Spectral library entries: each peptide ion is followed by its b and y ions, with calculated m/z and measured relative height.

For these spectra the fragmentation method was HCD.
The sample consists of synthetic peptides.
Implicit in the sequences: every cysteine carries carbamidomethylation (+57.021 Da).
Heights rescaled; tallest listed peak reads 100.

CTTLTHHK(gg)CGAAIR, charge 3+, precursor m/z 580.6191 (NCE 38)
peak 889.467 100 = y7+
peak 1026.526 90 = y8+
peak 647.329 82 = y6+
peak 513.767 62 = y8++
peak 582.296 51 = y9++
peak 739.886 45 = y12++
peak 632.820 42 = y10++
peak 175.119 38 = y1+
peak 689.362 28 = y11++
peak 487.299 25 = y5+
peak 262.086 21 = b2+
peak 1163.585 15 = y9+
peak 359.240 14 = y3+
peak 790.410 12 = y13++
peak 445.237 9 = y7++

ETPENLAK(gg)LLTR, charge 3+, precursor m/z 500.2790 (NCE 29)
peak 634.870 100 = y10++
peak 502.335 59 = y4+
peak 389.251 48 = y3+
peak 276.167 27 = y2+
peak 815.510 22 = y6+
peak 744.473 21 = y5+
peak 372.740 19 = y5++
peak 1042.637 14 = y8+
peak 231.098 12 = b2+
peak 408.259 9 = y6++
peak 175.119 6 = y1+
peak 928.594 6 = y7+
peak 464.801 5 = y7++
peak 521.822 5 = y8++
peak 586.343 4 = y9++
peak 1171.679 4 = y9+
peak 251.671 2 = y4++
peak 685.394 2 = y11++
peak 571.236 1 = b5+
peak 684.320 1 = b6+

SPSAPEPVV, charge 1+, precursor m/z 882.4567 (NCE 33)
peak 314.207 100 = y3+
peak 540.303 28 = y5+
peak 343.161 18 = b4+
peak 569.257 16 = b6+
peak 185.092 11 = b2+
peak 272.124 10 = b3+
peak 217.155 8 = y2+
peak 440.214 5 = b5+
peak 443.250 4 = y4+
peak 611.340 4 = y6+
peak 765.378 3 = b8+
peak 795.425 2 = y8+

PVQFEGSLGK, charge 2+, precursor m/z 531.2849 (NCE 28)
peak 865.441 100 = y8+
peak 737.383 57 = y7+
peak 197.128 50 = b2+
peak 964.510 36 = y9+
peak 325.187 23 = b3+
peak 590.314 19 = y6+
peak 461.272 17 = y5+
peak 204.134 15 = y2+
peak 147.113 14 = y1+
peak 317.218 6 = y3+
peak 433.224 5 = y8++
peak 404.250 2 = y4+
peak 472.255 2 = b4+
peak 482.759 2 = y9++
peak 601.298 2 = b5+

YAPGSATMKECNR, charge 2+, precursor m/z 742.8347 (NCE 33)
peak 625.784 100 = y11++
peak 1250.562 13 = y11+
peak 938.418 11 = y7+
peak 577.258 9 = y10++
peak 706.330 8 = y5+
peak 837.371 8 = y6+
peak 661.303 7 = y12++
peak 1153.509 6 = y10+
peak 548.747 5 = y9++
peak 578.235 5 = y4+
peak 1009.455 5 = y8+
peak 235.108 4 = b2+
peak 449.193 4 = y3+
peak 175.119 3 = y1+
peak 505.231 3 = y8++
peak 1096.487 3 = y9+

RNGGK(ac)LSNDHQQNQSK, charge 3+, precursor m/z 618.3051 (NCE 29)
peak 435.215 100 = y7++
peak 746.356 97 = b13++
peak 984.486 88 = b9+
peak 810.385 68 = b14++
peak 853.901 61 = b15++
peak 625.305 59 = b11++
peak 732.363 50 = y6+
peak 234.145 49 = y2+
peak 561.276 46 = b10++
peak 689.335 41 = b12++
peak 869.422 37 = y7+
peak 555.300 34 = b5+
peak 604.305 33 = y5+
peak 668.384 32 = b6+
peak 147.113 18 = y1+
peak 278.154 14 = b5++
peak 476.246 12 = y4+
peak 492.728 11 = y8++
peak 378.212 10 = b7++

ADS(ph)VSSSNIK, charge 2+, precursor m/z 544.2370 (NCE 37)
peak 635.336 100 = y6+
peak 548.304 21 = y5+
peak 147.113 18 = y1+
peak 187.071 14 = b2+
peak 461.272 11 = y4+
peak 260.197 10 = y2+
peak 734.404 8 = y7+
peak 354.070 6 = b3+
peak 374.240 6 = y3+
peak 901.403 2 = y8+

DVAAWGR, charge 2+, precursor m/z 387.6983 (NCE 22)
peak 560.294 100 = y5+
peak 215.103 31 = b2+
peak 489.257 24 = y4+
peak 418.220 17 = y3+
peak 286.140 10 = b3+
peak 232.140 4 = y2+
peak 280.651 2 = y5++
peak 357.177 2 = b4+

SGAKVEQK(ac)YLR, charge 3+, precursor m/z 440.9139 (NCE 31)
peak 451.266 100 = y3+
peak 175.119 62 = y1+
peak 621.372 55 = y4+
peak 878.473 49 = y6+
peak 288.203 37 = y2+
peak 977.541 30 = y7+
peak 443.261 29 = b5+
peak 145.061 27 = b2+
peak 553.322 22 = y8++
peak 700.362 18 = b7+
peak 749.430 17 = y5+
peak 572.304 16 = b6+
peak 617.351 16 = y10++
peak 588.840 8 = y9++
peak 344.193 4 = b4+

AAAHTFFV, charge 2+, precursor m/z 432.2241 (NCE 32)
peak 118.086 100 = y1+
peak 599.294 70 = b6+
peak 452.225 56 = b5+
peak 351.178 38 = b4+
peak 265.155 33 = y2+
peak 746.362 21 = b7+
peak 143.081 12 = b2+
peak 300.150 2 = b6++
peak 721.367 2 = y6+
peak 792.404 2 = y7+
peak 226.616 1 = b5++
peak 650.330 1 = y5+

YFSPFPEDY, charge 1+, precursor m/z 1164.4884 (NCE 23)
peak 767.325 100 = y6+
peak 523.203 96 = y4+
peak 854.357 44 = y7+
peak 642.292 23 = b5+
peak 983.415 12 = b8+
peak 868.388 8 = b7+
peak 670.272 6 = y5+
peak 398.171 4 = b3+
peak 495.224 3 = b4+
peak 739.345 3 = b6+
peak 1001.425 2 = y8+

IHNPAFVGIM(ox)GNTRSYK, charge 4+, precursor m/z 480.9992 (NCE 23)
peak 571.785 100 = y10++
peak 621.319 37 = y11++
peak 680.352 35 = b6+
peak 694.853 35 = y12++
peak 533.283 25 = b5+
peak 486.732 19 = y8++
peak 414.548 15 = y11+++
peak 365.193 12 = b3+
peak 543.274 11 = y9++
peak 462.246 6 = b4+
peak 251.150 5 = b2+
peak 340.679 5 = b6++
peak 267.145 4 = b5++
peak 381.526 3 = y10+++
peak 413.214 3 = y7++
peak 779.420 3 = b7+
peak 825.421 3 = y7+
peak 836.441 3 = b8+
peak 147.113 2 = y1+
peak 362.518 2 = y9+++
peak 390.214 2 = b7++
peak 463.571 2 = y12+++
peak 972.457 2 = y8+
peak 231.627 1 = b4++